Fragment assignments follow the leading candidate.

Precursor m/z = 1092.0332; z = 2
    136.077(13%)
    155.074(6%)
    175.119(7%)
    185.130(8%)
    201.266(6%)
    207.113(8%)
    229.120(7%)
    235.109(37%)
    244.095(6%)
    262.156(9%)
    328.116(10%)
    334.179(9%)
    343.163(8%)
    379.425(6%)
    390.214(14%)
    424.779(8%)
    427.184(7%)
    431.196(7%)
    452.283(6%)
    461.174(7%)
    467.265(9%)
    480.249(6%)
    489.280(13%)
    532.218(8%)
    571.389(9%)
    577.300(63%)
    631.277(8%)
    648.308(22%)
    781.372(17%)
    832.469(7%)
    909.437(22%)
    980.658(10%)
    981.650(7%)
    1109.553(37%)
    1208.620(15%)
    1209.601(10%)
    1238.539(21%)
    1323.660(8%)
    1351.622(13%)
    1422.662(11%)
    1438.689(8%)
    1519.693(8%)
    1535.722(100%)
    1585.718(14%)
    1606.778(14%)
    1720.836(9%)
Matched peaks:
577.30,y_5
1238.54,y_11
1606.78,b_15
1585.72,y_14
1351.62,y_12
136.08,Y immonium
1422.66,y_13
467.27,b_5-H2O
185.13,b_2
832.47,b_8
431.20,int(EPGF)
480.25,y_4
ID: ALAQTLYAISNDDTEPGFEK
Confidence in the match: good, 90%
Modifications: none
Elemental formula: C96H147N23O35
Theoretical neutral mass: 2182.0430 Da
Mass error: +4.1 ppm
Matched intensity: 28%
Source protein: ATP-dependent RNA helicase MRH4, mitochondrial (MRH4, P53166)
Position in protein: 370-389

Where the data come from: The sample material stems from Saccharomyces cerevisiae. The sample: material: mitochondria; genotype: fmp40 deletion; method: Orbitrap Exploris 480, DDA positive mode. Digest: trypsin. MS2 fragmentation method: HCD.